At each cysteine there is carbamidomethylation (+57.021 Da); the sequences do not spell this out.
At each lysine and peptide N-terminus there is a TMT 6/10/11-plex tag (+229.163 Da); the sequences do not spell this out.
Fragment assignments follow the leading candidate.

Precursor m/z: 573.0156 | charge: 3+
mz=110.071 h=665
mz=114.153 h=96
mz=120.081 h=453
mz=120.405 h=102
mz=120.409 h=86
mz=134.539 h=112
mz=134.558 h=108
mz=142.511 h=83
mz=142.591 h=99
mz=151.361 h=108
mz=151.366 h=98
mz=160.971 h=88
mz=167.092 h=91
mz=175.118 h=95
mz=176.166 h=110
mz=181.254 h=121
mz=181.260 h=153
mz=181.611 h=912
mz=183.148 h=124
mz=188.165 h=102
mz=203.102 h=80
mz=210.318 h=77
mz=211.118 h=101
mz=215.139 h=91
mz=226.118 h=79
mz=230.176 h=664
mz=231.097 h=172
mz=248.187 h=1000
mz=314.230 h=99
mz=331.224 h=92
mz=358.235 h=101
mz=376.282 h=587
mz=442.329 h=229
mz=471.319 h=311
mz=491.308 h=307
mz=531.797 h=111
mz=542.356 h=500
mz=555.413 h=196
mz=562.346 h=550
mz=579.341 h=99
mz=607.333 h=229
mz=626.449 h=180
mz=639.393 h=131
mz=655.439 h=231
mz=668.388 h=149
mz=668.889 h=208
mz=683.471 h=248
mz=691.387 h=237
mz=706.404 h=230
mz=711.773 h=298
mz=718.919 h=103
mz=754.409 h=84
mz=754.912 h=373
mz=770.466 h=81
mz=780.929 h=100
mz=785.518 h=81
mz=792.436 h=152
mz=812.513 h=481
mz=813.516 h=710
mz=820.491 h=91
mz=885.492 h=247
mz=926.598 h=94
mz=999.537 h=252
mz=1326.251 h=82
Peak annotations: 376.282: y(1) +K, 491.308: y(2) +D, 562.346: y(3) +A, 691.387: y(4) +E, 792.436: y(5) +T, 442.329: b(2) +IV, 555.413: b(3) +I, 626.449: b(4) +A, 683.471: b(5) +G, 812.513: b(6) +E
Candidate sequences:
1. IVIAGEITEADK - very strong, 99%
Mods: only the fixed ones
Molecular formula: C71[13C]8H135N15[15N]2O24
Mass error: +10.2 ppm
Intensity explained: 22%
Cleavages seen: 10 of 11
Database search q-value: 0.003
Source protein: N-acetylglucosamine repressor (nagC, P0AF22)
Protein's organism: Escherichia coli

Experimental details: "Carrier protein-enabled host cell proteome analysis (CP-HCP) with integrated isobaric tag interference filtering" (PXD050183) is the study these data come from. Origin (species): Escherichia coli. Experimental condition: strain: DH5-alpha; material: cell lysate digest; medium: LB broth. The sample was digested using trypsin. Run on Orbitrap Fusion, fragmented with HCD.